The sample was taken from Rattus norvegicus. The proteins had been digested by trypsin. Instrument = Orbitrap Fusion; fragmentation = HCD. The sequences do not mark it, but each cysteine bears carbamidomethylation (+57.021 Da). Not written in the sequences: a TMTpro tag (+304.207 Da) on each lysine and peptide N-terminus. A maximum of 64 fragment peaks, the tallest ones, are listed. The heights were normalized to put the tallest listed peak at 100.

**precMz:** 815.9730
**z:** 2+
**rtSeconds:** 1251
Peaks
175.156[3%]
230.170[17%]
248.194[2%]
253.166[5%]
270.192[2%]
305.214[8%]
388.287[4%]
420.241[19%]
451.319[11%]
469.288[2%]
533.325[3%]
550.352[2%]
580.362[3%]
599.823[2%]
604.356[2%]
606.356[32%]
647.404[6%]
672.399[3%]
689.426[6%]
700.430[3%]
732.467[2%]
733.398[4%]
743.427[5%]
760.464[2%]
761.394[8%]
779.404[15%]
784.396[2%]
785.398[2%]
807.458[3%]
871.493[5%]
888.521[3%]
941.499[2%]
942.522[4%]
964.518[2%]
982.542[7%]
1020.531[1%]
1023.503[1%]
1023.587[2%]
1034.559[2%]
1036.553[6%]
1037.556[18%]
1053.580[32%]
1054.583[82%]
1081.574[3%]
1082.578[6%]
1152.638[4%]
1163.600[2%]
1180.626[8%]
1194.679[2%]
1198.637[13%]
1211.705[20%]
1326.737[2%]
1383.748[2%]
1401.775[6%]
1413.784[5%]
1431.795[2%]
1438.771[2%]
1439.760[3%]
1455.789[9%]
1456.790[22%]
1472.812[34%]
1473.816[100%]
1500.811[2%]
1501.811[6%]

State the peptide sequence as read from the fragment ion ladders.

A neutral mass of 1629.931 Da follows from the precursor at m/z 815.9730 with charge 2+.

y ladder as read from the C-terminus, with water plus a proton (19.018) as the base:
y1 451.319: +432.301 = K(+304.21)
y2 580.362: +129.043 = E
y3 743.427: +163.065 = Y
y5 942.522: +199.095 = perhaps A + Q (order unknown)
y7 1211.705: +269.183 = perhaps L/I + R (order unknown)
Delta (MH+ - last y): 419.23 = D with the terminal +304.21

The b-ion series, read from the N-terminus, with a start of 1.007 (one proton):
b1 420.241: +419.234 = D with the terminal +304.21
b2 533.325: +113.084 = L/I
b3 689.426: +156.101 = R
b4 760.464: +71.038 = A
b5 888.521: +128.057 = Q
b7 1180.626: +292.105 = perhaps E + Y (order unknown)
The whole peptide (MH+ - H2O) lies 432.30 above the last b ion, matching K(+304.21)

Calculated mass 1629.934 Da; matched peptide DIRAQYEK. The mass differences alone cannot distinguish L from I.

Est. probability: 0.99
Identified fragments: 451.319 [y1]; 580.362 [y2]; 743.427 [y3]; 942.522 [y5]; 1211.705 [y7]; 606.356 [y7++]; 420.241 [b1]; 533.325 [b2]; 689.426 [b3]; 760.464 [b4]; 888.521 [b5]; 1180.626 [b7]; 1194.679 [y7-NH3]; 672.399 [b3-NH3]; 1034.559 [b6-NH3]; 1163.600 [b7-NH3]; 732.467 [a4]; 1152.638 [a7]; 807.458 [precursor-NH3++]; 469.288 [int. IRAQ]; 305.214 [whole tag]